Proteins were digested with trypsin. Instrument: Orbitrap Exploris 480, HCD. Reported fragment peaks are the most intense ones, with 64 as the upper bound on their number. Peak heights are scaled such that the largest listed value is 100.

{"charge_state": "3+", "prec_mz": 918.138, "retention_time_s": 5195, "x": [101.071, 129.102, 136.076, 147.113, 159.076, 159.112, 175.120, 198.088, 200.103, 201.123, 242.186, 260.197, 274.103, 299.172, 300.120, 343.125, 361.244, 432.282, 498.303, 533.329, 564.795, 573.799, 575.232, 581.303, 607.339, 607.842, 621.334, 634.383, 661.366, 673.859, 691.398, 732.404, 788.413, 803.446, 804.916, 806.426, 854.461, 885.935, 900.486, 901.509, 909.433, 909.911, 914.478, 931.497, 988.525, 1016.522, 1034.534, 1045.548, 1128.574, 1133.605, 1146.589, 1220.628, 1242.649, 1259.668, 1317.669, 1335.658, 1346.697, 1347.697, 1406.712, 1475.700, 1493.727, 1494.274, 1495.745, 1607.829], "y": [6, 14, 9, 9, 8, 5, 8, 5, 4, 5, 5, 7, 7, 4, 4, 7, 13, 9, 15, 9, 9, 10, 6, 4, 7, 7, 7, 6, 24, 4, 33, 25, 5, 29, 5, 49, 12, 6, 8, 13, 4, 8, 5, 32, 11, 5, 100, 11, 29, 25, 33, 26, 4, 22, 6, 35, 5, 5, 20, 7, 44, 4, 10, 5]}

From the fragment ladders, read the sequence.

Given a precursor m/z of 918.138 and a charge of 3+, the neutral mass equals 2751.392 Da.

y series, C-terminal residue first, counted from water plus a proton (19.018):
y1 147.113: +128.095 = K
y2 260.197: +113.084 = L/I
y3 361.244: +101.047 = T
y4 432.282: +71.038 = A
y5 533.329: +101.047 = T
y6 634.383: +101.054 = T
y7 691.398: +57.015 = G
y8 806.426: +115.028 = D
y10 1034.534: +228.108 = possibly D + L/I, or E + V, or M + P (order not shown)
y11 1133.605: +99.071 = V
y12 1220.628: +87.023 = S
y13 1335.658: +115.030 = D
y14 1406.712: +71.054 = A
y15 1493.727: +87.015 = S
Delta mass, final y ion to intact peptide (MH+): 1258.67 = a gap of unknown composition

In the b series, reading runs from the N-terminus and begins at a proton (1.007):
b2 242.186: +241.179 = possibly K + L/I (order not shown)
b? 498.303: +256.117 = a gap consistent with Q + Q
b? 661.366: +163.063 = Y
b? 732.404: +71.038 = A
b? 803.446: +71.042 = A
b? 931.497: +128.051 = Q
b? 988.525: +57.028 = G
b? 1045.548: +57.023 = G
b? 1146.589: +101.041 = T
b? 1259.668: +113.079 = L/I
b? 1346.697: +87.029 = S

The steps fix [gap 241.179][gap 256.117]YAAQGGTLSADSV[gap 228.108]DGTTATLK, where a mass stands for residues that they leave open. Mass does not tell L from I, so L stands for either.

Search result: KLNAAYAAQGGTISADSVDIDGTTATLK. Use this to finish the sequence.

Gap 241.179 -> KL (241.179)
Gap 256.117 -> NAA (256.117)
Gap 228.108 -> DI (228.111)
The peptide's calculated mass is 2751.393 Da.

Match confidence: very high
Peak annotations:
101.071  Q immonium
129.102  y1-H2O
136.076  Y immonium
147.113  y1
159.076  int(GT)
200.103  int(AQ)
201.123  int(IS)
242.186  b2
260.197  y2
274.103  int(SAD)
299.172  int(LNA)
361.244  y3
432.282  y4
498.303  b5
533.329  y5
564.795  b12-H2O^2+
573.799  b12^2+
621.334  b13-H2O^2+
634.383  y6
661.366  b6
673.859  b14^2+
691.398  y7
732.404  b7
788.413  y8-H2O
803.446  b8
806.426  y8
914.478  b9-NH3
931.497  b9
988.525  b10
1016.522  y10-H2O
1034.534  y10
1045.548  b11
1128.574  b12-H2O
1133.605  y11
1146.589  b12
1220.628  y12
1242.649  b13-NH3
1259.668  b13
1335.658  y13
1346.697  b14
1347.697  b14 iso1
1406.712  y14
1493.727  y15